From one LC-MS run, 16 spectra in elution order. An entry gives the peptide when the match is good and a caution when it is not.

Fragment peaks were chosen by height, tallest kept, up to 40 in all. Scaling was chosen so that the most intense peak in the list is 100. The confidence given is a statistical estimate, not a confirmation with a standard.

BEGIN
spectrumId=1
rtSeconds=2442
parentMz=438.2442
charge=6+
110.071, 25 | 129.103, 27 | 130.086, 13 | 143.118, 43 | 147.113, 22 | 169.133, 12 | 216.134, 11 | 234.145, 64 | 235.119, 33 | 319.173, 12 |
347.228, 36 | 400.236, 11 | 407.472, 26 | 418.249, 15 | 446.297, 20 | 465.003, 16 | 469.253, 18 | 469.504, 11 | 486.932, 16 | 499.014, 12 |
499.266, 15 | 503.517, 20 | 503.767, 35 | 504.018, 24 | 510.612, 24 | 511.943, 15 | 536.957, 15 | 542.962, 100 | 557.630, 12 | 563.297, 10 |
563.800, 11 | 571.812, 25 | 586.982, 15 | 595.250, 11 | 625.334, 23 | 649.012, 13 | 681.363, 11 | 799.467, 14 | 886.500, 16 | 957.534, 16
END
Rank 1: GQPSK[Acetyl]PFVGVLSAGINAASPNKELAK at M+2, probability 35%; [Acetyl]-GQPSKPFVGVLSAGINAASPNKELAK at M+2, probability 20%; anything else, probability 45%
Positional isomers that this scan does not fully resolve.
Peak annotations, taking the likeliest candidate:
y1-H2O 129.103
y1-NH3 130.086
imm. K(ac) 143.118
y1 147.113
b6(2+) 319.173
y7(2+) 400.236
y11-NH3(2+) 563.297
y11-NH3(2+)+i 563.800
y11(2+) 571.812
y7 799.467
y8 886.500
y9 957.534

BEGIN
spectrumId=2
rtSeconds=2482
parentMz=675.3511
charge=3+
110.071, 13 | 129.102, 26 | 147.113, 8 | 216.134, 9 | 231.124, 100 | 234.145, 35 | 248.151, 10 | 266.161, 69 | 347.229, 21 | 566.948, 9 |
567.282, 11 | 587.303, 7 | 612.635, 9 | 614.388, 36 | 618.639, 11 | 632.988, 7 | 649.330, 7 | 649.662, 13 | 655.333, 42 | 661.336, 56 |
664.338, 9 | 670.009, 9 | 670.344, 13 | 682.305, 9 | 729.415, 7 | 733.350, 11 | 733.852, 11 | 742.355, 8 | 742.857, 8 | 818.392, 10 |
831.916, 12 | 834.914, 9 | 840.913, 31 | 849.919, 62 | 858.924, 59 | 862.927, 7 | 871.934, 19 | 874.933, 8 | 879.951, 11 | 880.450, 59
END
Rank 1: KHPPVESGDTPKDPAVISK, carrying a sodium ion in place of a proton (+21.982 Da) at an undetermined site, probability 40%; anything else, probability 60%
Peak annotations:
imm. H 110.071
y1-H2O 129.102
y1 147.113
y2-H2O 216.134
y2 234.145
b2-H2O 248.151
b2 266.161
y3 347.229
y6 614.388
y13-NH3(2+) 649.330
y7 729.415
y17(2+) 879.951

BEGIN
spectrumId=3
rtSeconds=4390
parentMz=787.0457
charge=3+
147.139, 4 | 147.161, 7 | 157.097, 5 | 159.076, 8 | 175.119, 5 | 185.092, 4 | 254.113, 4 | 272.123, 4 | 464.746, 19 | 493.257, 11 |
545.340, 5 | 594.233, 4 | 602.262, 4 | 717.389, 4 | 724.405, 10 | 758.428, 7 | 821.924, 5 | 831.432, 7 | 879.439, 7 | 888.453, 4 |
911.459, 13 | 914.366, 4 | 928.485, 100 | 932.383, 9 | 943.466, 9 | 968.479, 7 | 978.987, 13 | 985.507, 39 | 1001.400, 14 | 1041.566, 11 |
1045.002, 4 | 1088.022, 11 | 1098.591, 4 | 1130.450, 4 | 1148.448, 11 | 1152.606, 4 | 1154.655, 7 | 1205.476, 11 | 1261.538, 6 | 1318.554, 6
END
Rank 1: SPSMAQDSGASE[Carbamidomethyl]LLPNGDLEKR, probability 70%; anything else, probability 30%
Peak annotations:
a2 157.097
internal AS 159.076
y1 175.119
b2 185.092
b3-H2O 254.113
b3 272.123
y8(2+) 464.746
y4 545.340
b6 602.262
y6 717.389
y15(2+) 821.924
y7 831.432
y16(2+) 879.439
y8-NH3 911.459
b10-H2O 914.366
y8 928.485
b10 932.383
y17(2+) 943.466
y18(2+) 978.987
b11-H2O 1001.400
y9 1041.566
y20(2+) 1088.022
y10 1154.655
b12 1205.476
b13 1318.554

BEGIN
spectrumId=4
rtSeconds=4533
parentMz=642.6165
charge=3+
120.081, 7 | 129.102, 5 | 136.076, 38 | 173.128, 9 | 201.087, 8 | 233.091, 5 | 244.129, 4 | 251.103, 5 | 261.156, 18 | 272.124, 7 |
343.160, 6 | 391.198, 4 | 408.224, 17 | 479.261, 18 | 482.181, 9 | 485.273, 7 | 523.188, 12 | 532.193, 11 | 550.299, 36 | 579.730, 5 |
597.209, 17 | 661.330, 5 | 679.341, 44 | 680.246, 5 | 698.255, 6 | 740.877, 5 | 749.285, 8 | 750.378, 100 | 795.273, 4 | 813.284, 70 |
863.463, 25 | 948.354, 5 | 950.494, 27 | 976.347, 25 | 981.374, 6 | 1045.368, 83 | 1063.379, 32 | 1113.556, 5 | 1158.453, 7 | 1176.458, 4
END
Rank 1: [Formyl]-HMNADTDYSIAEAAFNK, probability 55%; anything else, probability 45%
Peak annotations:
imm. F 120.081
y1-H2O 129.102
imm. Y 136.076
internal AE 201.087
internal YS-H2O 233.091
y2-NH3 244.129
internal YS 251.103
y2 261.156
internal AEA 272.124
internal AEAA 343.160
y3-NH3 391.198
y3 408.224
y4 479.261
b4 482.181
b9-H2O(2+) 523.188
b9(2+) 532.193
y5 550.299
b10-H2O(2+) 579.730
b5 597.209
y6-H2O 661.330
y6 679.341
b6-H2O 680.246
b6 698.255
y7 750.378
b7-H2O 795.273
b7 813.284
y8 863.463
a8 948.354
y9 950.494
b8 976.347
b9-H2O 1045.368
b9 1063.379
y10 1113.556
b10-H2O 1158.453
b10 1176.458

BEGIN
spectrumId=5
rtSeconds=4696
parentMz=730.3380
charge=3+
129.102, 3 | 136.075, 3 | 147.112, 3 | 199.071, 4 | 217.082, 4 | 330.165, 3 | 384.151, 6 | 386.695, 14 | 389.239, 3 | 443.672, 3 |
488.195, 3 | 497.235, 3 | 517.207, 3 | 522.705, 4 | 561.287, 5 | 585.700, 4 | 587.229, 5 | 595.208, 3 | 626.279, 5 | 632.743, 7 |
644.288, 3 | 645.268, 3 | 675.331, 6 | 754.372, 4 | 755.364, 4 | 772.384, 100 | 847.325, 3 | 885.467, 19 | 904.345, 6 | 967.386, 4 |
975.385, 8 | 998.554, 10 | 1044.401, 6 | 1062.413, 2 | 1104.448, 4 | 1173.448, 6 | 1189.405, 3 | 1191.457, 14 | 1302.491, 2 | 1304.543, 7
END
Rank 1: [Carbamyl]-SPSMAQDSGASELLPNGDLEK, probability 75%; anything else, probability 25%
Peak annotations:
y1-H2O 129.102
y1 147.112
internal SE-H2O 199.071
internal SE 217.082
internal SEL 330.165
internal PNGD 384.151
y7(2+) 386.695
y3 389.239
internal PNGDL 497.235
b5 517.207
y5 561.287
internal PNGDLE 626.279
b6 645.268
y6 675.331
y7-H2O 754.372
y7-NH3 755.364
y7 772.384
b8 847.325
y8 885.467
b9 904.345
b10 975.385
y9 998.554
b11-H2O 1044.401
b11 1062.413
b12-H2O 1173.448
b12 1191.457
b13 1304.543

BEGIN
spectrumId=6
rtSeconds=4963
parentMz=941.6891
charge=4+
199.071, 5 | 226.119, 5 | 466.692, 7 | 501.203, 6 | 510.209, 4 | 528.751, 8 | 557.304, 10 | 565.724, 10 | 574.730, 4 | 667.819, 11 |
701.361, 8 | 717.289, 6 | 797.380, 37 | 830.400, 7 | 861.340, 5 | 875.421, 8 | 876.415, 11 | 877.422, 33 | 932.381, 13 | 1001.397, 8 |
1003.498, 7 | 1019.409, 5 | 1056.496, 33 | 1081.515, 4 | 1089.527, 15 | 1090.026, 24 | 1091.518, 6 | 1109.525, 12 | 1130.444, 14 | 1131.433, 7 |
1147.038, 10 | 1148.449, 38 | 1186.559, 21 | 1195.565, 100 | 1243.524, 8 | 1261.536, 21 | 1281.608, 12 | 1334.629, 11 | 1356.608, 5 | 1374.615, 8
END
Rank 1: not identified

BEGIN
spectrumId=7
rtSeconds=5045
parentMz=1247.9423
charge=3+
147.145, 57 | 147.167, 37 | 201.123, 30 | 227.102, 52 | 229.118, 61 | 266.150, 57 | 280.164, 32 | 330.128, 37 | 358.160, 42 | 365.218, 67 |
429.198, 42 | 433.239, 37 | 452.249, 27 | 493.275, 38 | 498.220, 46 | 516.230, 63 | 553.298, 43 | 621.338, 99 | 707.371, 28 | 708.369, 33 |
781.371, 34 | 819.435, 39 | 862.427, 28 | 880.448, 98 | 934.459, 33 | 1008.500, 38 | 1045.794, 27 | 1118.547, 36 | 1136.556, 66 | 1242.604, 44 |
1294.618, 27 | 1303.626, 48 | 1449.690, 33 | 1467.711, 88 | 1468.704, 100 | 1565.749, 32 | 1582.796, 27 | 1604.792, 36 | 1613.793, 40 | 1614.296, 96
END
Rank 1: VEEASPPAVQQPTDPASPTVATTPE[Dehydrated]PVGSDAGDKNATK, probability 10%; VEEASPPAVQQPTDPASPTVATTPEPVGSD[Dehydrated]AGDKNATK, probability 10%; VEEASPPAVQQPTDPASPTVATTPEPVGSDAGD[Dehydrated]KNATK, probability 10%; VEEASPPAVQQPTDPASPTVATTPEPVGS[Dehydrated]DAGDKNATK, probability 5%; anything else, probability 65%
Positional isomers that this scan does not fully resolve.
Peak annotations, taking the likeliest candidate:
a2 201.123
b2 229.118
internal PPA 266.150
internal EEA 330.128
b3 358.160
internal PPAV 365.218
b4 429.198
y4 433.239
internal PPAVQ 493.275
b5-H2O 498.220
b5 516.230
internal PASPTV 553.298
internal PPAVQQ 621.338
b8 781.371
b9-H2O 862.427
b9 880.448
b10 1008.500
b11-H2O 1118.547
b11 1136.556
y13-NH3 1242.604
y27-H2O(2+) 1294.618
y27(2+) 1303.626
b14 1449.690
y15 1467.711
y15+i 1468.704
y33-H2O(2+) 1604.792
y33(2+) 1613.793
y33(2+)+i 1614.296

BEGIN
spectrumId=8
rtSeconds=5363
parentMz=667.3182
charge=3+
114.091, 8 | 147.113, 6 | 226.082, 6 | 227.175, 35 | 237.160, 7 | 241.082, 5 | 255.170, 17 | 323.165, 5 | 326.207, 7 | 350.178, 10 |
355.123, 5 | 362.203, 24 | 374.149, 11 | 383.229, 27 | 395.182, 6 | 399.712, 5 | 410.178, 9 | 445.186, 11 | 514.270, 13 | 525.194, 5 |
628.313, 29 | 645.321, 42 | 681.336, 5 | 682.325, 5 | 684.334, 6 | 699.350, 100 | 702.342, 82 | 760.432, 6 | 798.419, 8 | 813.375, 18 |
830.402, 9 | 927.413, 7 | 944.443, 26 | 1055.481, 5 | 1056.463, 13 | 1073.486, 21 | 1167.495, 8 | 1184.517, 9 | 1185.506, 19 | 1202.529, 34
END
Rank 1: [Acetyl]-VIAGMNAVEENQGPGESQK, probability 85%; anything else, probability 15%
Intensity explained: 89%
Order not shown by the fragments: V1-I2, P14-E16, S17-Q18
Peak annotations:
a1 114.091
y1 147.113
a2 227.175
b2-H2O 237.160
b2 255.170
y6(2+) 323.165
b3 326.207
y3 362.203
internal AGMN 374.149
b4 383.229
b5 514.270
b6 628.313
y6 645.321
b7-H2O 681.336
b7-NH3 682.325
y7-H2O 684.334
b7 699.350
y7 702.342
b8 798.419
y8-NH3 813.375
y8 830.402
y9-NH3 927.413
y9 944.443
y10-H2O 1055.481
y10-NH3 1056.463
y10 1073.486
y11-H2O 1184.517
y11-NH3 1185.506
y11 1202.529

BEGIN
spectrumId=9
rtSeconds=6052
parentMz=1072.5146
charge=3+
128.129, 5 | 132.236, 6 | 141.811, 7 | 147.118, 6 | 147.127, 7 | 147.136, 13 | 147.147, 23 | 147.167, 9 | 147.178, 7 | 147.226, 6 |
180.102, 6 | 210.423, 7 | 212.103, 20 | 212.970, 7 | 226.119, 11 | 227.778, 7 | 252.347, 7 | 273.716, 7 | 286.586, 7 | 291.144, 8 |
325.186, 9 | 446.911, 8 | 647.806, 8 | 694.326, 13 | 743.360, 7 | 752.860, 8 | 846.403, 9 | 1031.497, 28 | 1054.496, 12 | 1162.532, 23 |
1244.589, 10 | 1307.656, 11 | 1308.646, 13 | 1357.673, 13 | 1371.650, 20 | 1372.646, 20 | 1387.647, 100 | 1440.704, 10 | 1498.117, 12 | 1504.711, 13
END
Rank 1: IAATMENAQKGEIM[Oxidation]PNIPQMSAFW[Dioxidation]YAVR, probability 35%; anything else, probability 65%
Peak annotations:
internal PNI 325.186
y11(2+) 694.326
b14(2+) 752.860
y8 1031.497
y9 1162.532
b12 1244.589
b13 1357.673
y11 1387.647
b14-CH4SO 1440.704
b14 1504.711

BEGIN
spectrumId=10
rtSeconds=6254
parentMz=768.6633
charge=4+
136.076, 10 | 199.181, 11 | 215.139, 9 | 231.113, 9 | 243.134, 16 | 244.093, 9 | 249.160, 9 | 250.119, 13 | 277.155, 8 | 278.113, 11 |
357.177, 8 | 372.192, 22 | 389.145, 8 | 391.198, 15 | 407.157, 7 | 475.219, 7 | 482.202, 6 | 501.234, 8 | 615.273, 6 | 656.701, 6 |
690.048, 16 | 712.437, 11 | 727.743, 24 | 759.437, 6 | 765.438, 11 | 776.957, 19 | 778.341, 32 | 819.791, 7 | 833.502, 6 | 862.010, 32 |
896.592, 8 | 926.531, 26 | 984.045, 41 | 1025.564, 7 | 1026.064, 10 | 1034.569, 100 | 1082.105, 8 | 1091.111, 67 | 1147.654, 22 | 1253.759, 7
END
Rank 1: [Glu->pyro-Glu]-EFLENYLLTDEGLEAVNKDKPLGAVALK, probability 70%; anything else, probability 30%
Peak annotations:
imm. Y 136.076
internal LT 215.139
a2 231.113
internal LE 243.134
internal EN 244.093
internal YL-CO 249.160
internal NY-CO 250.119
internal YL 277.155
internal NY 278.113
internal LEN 357.177
b3 372.192
internal ENY-H2O 389.145
internal NYL 391.198
internal ENY 407.157
b4 501.234
b5 615.273
y20(3+) 690.048
y14(2+) 712.437
y21(3+) 727.743
y22(3+) 765.438
y15(2+) 776.957
b6 778.341
y23(3+) 819.791
y16(2+) 833.502
y17(2+) 862.010
y9 896.592
y18(2+) 926.531
y19(2+) 984.045
y20-H2O(2+) 1025.564
y20-NH3(2+) 1026.064
y20(2+) 1034.569
y21-H2O(2+) 1082.105
y21(2+) 1091.111
y22(2+) 1147.654
y12 1253.759

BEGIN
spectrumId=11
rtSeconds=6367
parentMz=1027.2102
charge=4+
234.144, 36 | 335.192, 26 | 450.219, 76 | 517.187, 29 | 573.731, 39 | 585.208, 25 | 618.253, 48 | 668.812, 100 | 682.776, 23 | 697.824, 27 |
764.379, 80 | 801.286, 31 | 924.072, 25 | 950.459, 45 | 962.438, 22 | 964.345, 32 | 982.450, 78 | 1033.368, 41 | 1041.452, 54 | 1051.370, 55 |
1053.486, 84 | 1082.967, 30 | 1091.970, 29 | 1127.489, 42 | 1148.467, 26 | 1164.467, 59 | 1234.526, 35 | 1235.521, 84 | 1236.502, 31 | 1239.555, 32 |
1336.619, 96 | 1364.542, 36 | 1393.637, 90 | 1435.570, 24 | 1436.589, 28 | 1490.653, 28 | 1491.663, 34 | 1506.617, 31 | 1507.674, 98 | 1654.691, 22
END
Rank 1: HM[Oxidation]NADTDYSIAEAAFNKGETAMTINGPWAW[Dioxidation]SNIDTSK, probability 80%; HM[Oxidation]NADTDYSIAEAAFNKGETAMTINGPW[Dioxidation]AWSNIDTSK, probability 5%; anything else, probability 15%
Positional isomers that this scan does not fully resolve.
Peak annotations, taking the likeliest candidate:
y2 234.144
y3 335.192
y4 450.219
b9-H2O(2+) 517.187
b10-H2O(2+) 573.731
b5 585.208
b11(2+) 618.253
y11(2+) 668.812
b12(2+) 682.776
y7 764.379
b7 801.286
b26(3+) 924.072
y17(2+) 962.438
b8 964.345
y8 982.450
b9-H2O 1033.368
b19(2+) 1041.452
b9 1051.370
y9 1053.486
b20-H2O(2+) 1082.967
b20(2+) 1091.970
b21(2+) 1127.489
b10 1164.467
b23-H2O(2+) 1234.526
y10 1239.555
y11 1336.619
b12 1364.542
y12 1393.637
b13 1435.570
y13-NH3 1490.653
y13-NH3+i 1491.663
b14 1506.617
y13 1507.674

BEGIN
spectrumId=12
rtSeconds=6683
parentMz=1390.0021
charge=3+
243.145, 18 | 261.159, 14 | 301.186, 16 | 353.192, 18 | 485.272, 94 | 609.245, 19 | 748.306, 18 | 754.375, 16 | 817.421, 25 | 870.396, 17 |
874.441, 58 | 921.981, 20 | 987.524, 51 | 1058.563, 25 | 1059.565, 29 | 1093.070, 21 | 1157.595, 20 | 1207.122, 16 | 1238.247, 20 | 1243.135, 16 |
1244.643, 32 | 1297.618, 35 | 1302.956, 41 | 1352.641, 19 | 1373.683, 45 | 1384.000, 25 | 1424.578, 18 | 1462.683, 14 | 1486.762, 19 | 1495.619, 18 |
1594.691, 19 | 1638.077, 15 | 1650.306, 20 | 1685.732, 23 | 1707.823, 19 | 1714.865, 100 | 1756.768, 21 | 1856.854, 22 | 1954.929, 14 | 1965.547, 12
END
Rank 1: LFPVC[Carbamidomethyl]HDSDESDTAKAVEVQN[Ammonia-loss]KPMIEWALGGFQPSGPK, probability 20%; LFPVC[Carbamidomethyl]HDSDESDTAKAVEVQ[Ammonia-loss]NKPMIEWALGGFQPSGPK, probability 15%; anything else, probability 65%
Positional isomers that this scan does not fully resolve.
Peak annotations, taking the likeliest candidate:
b2 261.159
y3 301.186
y5 485.272
internal PVC[Carbamidomethyl]HD 609.245
b6 754.375
y8 817.421
y9 874.441
y17(2+) 921.981
y10 987.524
y11 1058.563
y11+i 1059.565
y12 1244.643
y13 1373.683
prec-H2O(3+) 1384.000
b26(2+) 1462.683
y14 1486.762
y31(2+) 1650.306
y32(2+) 1707.823
y16 1714.865
b16-NH3 1756.768

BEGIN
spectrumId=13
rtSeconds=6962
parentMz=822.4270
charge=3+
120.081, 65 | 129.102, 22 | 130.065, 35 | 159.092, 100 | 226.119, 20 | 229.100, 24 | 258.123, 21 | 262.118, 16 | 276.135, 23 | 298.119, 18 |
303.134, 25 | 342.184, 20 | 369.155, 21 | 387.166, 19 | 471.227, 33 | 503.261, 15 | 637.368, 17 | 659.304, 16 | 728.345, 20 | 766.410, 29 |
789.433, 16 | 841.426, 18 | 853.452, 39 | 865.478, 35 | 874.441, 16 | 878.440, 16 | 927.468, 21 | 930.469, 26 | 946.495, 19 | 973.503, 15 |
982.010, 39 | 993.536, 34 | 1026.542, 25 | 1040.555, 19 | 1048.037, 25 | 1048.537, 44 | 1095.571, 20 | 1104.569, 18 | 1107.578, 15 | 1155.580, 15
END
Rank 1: unidentified

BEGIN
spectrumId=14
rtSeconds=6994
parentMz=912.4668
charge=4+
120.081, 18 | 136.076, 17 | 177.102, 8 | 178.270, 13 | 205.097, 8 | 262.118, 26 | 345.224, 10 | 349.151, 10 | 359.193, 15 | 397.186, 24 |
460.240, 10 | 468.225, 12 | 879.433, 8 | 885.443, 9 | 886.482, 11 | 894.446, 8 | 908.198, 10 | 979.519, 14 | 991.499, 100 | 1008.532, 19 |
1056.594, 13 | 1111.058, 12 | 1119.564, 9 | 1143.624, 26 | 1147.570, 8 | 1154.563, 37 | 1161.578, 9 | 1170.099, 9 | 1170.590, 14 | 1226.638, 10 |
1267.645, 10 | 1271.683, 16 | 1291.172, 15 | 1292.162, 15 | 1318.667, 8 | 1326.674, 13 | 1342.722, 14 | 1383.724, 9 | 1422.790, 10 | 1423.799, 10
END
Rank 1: FGGYAQSGLLAEITPDKAFQDK[Trimethyl]LYPFTWDAVR, probability 20%; FGGYAQSGLLAEITPDK[Trimethyl]AFQDKLYPFTWDAVR, probability 20%; anything else, probability 60%
Positional isomers that this scan does not fully resolve.
Peak annotations, taking the likeliest candidate:
imm. F 120.081
imm. Y 136.076
a2 177.102
b2 205.097
b3 262.118
y3 345.224
internal GGYA 349.151
y7 894.446
y25(3+) 979.519
y8 991.499
y26(3+) 1008.532
y9 1154.563
y10 1267.645
y22-NH3(2+) 1318.667
y23(2+) 1383.724

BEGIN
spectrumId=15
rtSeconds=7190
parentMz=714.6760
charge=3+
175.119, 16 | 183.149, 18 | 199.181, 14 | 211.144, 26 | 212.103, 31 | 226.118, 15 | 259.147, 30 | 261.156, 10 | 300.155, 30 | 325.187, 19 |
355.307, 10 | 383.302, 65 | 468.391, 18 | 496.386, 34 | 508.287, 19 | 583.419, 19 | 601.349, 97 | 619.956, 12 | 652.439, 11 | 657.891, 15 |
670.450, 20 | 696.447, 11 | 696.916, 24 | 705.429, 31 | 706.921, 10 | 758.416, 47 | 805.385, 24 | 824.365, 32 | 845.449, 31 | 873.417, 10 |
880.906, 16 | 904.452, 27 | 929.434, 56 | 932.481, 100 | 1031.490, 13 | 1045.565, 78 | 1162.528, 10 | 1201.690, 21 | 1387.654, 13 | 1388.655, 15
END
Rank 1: GEIMPNIPQMSAFW[Dioxidation]YAVR, probability 40%; anything else, probability 60%
Peak annotations:
y1 175.119
b3 300.155
y4 508.287
y6 873.417
y8 1031.490
y9 1162.528
y11 1387.654
y11+i 1388.655

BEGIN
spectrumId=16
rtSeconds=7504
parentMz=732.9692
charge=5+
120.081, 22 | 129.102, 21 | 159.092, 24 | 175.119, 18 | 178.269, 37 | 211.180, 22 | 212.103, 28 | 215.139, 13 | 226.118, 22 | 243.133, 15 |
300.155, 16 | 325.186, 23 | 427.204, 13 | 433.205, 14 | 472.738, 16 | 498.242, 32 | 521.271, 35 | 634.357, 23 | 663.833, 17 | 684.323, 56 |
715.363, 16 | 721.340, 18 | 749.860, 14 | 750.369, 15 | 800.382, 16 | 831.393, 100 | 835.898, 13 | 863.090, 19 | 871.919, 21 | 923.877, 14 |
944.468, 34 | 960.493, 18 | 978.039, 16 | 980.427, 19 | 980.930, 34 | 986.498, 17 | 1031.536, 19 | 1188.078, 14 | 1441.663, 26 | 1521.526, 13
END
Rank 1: [Carbamyl]-VTVEHPDKLEEKFPQVAATGDGPDIIFWAHDR, probability 35%; anything else, probability 65%
Peak annotations:
imm. F 120.081
imm. W 159.092
y1 175.119
internal LE-CO 215.139
b2-H2O 226.118
internal LE 243.133
b3-H2O 325.186
y3 427.204
y7(2+) 472.738
y4 498.242
y11(2+) 663.833
y5 684.323
y12(2+) 721.340
y13(2+) 749.860
y14(2+) 800.382
y6 831.393
y15(2+) 835.898
y7 944.468
b16(2+) 960.493
b18(2+) 1031.536
b22-NH3(2+) 1188.078
y12 1441.663

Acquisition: The sample comes from Homo sapiens. Sample conditions: material: recombinant DNMT3A1 (1-427) in complex with H3Kc36me2 nucleosomes; treatment: EDC/sulfo-NHS cross-linking; extract: gel bands above DNMT3A1 1-427, tryptic digest. Proteolytic enzyme: trypsin. These spectra were measured on Orbitrap Fusion Lumos.